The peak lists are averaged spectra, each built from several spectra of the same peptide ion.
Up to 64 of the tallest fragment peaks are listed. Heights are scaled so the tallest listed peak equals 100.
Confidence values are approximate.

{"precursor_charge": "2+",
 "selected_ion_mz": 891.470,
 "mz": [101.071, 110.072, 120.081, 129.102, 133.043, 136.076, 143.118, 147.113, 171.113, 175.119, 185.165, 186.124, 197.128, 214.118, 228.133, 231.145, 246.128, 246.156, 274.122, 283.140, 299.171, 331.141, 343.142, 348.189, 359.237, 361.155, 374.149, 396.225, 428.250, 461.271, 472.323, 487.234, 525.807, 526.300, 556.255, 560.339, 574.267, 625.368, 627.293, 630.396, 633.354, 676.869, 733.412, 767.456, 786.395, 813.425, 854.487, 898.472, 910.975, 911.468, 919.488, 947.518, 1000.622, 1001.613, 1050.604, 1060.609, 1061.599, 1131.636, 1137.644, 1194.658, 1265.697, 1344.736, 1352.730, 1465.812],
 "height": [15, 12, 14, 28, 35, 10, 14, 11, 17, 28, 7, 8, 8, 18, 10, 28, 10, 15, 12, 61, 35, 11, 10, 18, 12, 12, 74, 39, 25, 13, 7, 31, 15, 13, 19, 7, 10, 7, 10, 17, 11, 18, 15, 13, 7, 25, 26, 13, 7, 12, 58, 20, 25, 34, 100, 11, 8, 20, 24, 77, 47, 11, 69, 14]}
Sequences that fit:
- GIC(carb)LSAGSPVSHSALIAR (prob. 0.99)
Modifications: carbamylation on C3
Elemental formula: C75H128N24O24S
Calculated mass: 1780.9254 Da
Matched intensity: 41%
Backbone bonds with an ion: 14 of 17
Protein: PEP-dependent dihydroxyacetone kinase, phosphoryl donor subunit DhaM (dhaM, P37349)
Species: Escherichia coli
Residues the ladder does not order: G1-I2, P9-V10, S13-A14
Interpreted peaks: {"110.072": "Imm-H", "143.118": "a2", "171.113": "b2", "175.119": "y1", "197.128": "int PV", "246.156": "y2", "359.237": "y3", "472.323": "y4", "525.807": "y10++", "526.300": "y10++ isotope", "627.293": "b7-H2O", "630.396": "y6", "633.354": "y13++", "676.869": "y14++", "733.412": "y15++", "767.456": "y7", "854.487": "y8", "1050.604": "y10", "1137.644": "y11", "1194.658": "y12", "1265.697": "y13", "1352.730": "y14", "1465.812": "y15"}

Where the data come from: Biological source: Escherichia coli. The method of fragmentation was HCD.